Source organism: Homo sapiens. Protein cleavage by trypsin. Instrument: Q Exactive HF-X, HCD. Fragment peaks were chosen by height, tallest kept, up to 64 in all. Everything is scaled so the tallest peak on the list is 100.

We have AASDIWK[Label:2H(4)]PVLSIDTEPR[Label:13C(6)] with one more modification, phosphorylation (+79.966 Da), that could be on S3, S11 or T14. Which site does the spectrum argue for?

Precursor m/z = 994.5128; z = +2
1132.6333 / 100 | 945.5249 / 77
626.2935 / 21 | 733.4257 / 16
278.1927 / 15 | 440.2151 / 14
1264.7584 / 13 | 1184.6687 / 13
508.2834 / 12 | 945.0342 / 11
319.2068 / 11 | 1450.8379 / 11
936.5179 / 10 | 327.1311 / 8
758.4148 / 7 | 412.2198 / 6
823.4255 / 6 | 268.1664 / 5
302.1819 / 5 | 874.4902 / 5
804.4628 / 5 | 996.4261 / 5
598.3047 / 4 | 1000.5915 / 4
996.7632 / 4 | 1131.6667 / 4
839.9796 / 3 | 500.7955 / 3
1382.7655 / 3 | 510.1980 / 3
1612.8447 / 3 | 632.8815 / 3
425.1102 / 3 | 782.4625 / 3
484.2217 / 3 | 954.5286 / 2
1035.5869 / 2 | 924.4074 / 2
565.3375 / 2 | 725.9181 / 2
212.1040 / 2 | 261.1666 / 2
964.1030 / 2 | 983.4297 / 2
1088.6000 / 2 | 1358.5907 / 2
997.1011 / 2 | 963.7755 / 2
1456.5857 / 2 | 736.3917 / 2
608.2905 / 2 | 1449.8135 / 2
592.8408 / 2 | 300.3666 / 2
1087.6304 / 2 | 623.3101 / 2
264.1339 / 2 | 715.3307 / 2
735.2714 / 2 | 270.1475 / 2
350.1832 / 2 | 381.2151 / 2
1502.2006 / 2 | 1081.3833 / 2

The modification lies on S3, hence AAS[Phospho]DIWK[Label:2H(4)]PVLSIDTEPR[Label:13C(6)]. The ion evidence from y10 at 1132.6333, y11 at 1264.7584 and y12 at 1450.8379 matches a modified S3 and not a modification on S11. S3, not T14, is consistent with y4 at 508.2834, y10 at 1132.6333 and y11 at 1264.7584.

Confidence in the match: 0.99
Explained peaks: 1132.63 = y10 | 945.52 = precursor-98^2+ | 626.29 = b6-98 | 278.19 = y2 | 440.22 = b5-98 | 1264.76 = y11 | 508.28 = y4 | 319.21 = WK[Label:2H(4)] internal | 1450.84 = y12 | 936.52 = y8 | 327.13 = b4-98 | 758.41 = b7-98 | 823.43 = y7 | 874.49 = y15-98^2+ | 839.98 = y14^2+ | 1382.77 = b13-98 | 1612.84 = b15-98 | 632.88 = y11^2+ | 425.11 = b4 | 782.46 = y13^2+ | 954.53 = b9-98 | 1035.59 = y9 | 725.92 = y12^2+ | 212.10 = b3-98 | 261.17 = y2-17 | 736.39 = y6 | 623.31 = y5